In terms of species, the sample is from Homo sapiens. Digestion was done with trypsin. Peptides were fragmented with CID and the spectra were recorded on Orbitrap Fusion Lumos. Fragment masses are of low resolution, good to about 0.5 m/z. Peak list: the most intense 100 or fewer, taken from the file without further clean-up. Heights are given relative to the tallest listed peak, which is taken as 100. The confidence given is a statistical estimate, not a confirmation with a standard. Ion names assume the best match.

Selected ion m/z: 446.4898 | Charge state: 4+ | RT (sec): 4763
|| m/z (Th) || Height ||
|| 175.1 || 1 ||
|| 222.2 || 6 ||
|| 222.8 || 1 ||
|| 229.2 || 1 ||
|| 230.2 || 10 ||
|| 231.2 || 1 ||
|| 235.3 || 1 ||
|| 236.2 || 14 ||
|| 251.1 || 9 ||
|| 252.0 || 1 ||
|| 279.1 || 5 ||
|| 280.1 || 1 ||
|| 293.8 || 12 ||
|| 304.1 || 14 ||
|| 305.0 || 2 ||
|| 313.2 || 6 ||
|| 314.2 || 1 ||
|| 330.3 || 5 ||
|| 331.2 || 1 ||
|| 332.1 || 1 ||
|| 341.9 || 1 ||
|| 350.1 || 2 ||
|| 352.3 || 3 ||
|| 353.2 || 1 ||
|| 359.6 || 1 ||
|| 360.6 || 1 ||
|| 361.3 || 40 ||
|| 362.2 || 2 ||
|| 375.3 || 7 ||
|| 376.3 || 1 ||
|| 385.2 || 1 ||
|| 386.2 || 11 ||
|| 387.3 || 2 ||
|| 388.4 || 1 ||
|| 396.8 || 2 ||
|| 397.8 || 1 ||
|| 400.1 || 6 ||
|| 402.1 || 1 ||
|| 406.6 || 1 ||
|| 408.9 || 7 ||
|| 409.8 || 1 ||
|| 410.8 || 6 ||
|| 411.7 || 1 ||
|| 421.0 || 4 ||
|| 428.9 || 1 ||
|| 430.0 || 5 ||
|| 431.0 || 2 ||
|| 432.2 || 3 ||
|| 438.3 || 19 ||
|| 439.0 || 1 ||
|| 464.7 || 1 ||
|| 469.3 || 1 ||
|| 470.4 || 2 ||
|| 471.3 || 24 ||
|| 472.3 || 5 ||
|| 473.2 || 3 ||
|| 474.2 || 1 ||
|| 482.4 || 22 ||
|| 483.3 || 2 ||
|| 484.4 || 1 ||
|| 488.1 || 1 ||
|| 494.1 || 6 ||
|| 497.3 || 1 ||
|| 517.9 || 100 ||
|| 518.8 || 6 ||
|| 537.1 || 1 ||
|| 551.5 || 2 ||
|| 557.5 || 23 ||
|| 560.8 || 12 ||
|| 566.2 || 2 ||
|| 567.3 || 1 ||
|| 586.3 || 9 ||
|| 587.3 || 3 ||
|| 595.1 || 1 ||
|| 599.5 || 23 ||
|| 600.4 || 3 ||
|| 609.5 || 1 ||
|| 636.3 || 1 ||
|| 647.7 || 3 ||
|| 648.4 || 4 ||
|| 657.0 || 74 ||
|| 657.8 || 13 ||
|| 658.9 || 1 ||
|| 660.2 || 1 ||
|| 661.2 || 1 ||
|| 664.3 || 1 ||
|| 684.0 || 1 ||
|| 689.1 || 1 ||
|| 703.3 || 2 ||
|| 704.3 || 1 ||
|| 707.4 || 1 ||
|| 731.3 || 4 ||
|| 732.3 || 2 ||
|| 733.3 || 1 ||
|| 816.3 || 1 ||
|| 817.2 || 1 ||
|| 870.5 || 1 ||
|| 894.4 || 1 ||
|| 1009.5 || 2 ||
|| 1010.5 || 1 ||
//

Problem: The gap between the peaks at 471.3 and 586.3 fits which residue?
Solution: The separation is 115.0, consistent with aspartate (D) at residue mass 115.0.

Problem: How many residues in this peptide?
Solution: Length: 12 residues.

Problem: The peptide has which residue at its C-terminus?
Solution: R, arginine.

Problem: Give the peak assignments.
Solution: 304.1 y2 +ER; 703.3 y5 +HFD; 352.3 y5²⁺; 408.9 y6²⁺ +I; 482.4 y7²⁺ +F; 517.9 y8²⁺ +A; 599.5 y9²⁺ +Y; 657.0 y10²⁺ +D; 438.3 y10³⁺; 557.5 y11³⁺ +K[TMT6plex]; 471.3 b2 +LK[TMT6plex]; 236.2 b2²⁺; 586.3 b3 +D; 293.8 b3²⁺; 375.3 b4²⁺ +Y; 410.8 b5²⁺ +A; 472.3 b2+i; 587.3 b3+i; 704.3 y5+i

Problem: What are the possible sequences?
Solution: LK[TMT6plex]DYAFIHFDER (secure)

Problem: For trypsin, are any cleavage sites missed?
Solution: missed=1; after K2.